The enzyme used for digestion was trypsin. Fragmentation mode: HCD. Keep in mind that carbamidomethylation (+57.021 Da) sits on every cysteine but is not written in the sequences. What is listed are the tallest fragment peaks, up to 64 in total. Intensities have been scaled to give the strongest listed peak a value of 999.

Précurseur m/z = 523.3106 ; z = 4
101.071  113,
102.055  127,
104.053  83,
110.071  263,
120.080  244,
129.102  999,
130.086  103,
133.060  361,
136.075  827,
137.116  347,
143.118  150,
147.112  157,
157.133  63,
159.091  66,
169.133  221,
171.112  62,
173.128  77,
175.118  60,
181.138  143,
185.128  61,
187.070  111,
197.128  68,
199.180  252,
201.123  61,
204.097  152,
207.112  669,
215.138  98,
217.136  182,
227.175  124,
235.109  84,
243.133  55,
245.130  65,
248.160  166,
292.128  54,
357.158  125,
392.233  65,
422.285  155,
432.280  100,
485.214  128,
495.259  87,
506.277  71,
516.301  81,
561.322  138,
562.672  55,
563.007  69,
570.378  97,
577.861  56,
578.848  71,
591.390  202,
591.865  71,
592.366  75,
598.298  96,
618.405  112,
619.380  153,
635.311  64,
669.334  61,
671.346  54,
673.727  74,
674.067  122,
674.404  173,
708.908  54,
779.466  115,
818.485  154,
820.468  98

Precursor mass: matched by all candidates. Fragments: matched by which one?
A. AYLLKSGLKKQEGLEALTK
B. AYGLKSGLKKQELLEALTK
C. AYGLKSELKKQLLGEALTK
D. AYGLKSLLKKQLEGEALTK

Candidate B.

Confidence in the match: high, 99%
Fragment assignments:
y1	147.112
y2	248.160
y4	432.280
y5	561.322
y6	674.404
y14(2+)	779.466
y15(3+)	562.672
y17(3+)	619.380
y18(3+)	673.727
b2	235.109
b3	292.128
b11(3+)	392.233
b13(2+)	708.908
y1-18	129.102
y1-17	130.086
b11-18(2+)	578.848
a2	207.112
imm. Q	101.071
imm. E	102.055
imm. Y	136.075
y15(3+) M+1	563.007
y18(3+) M+1	674.067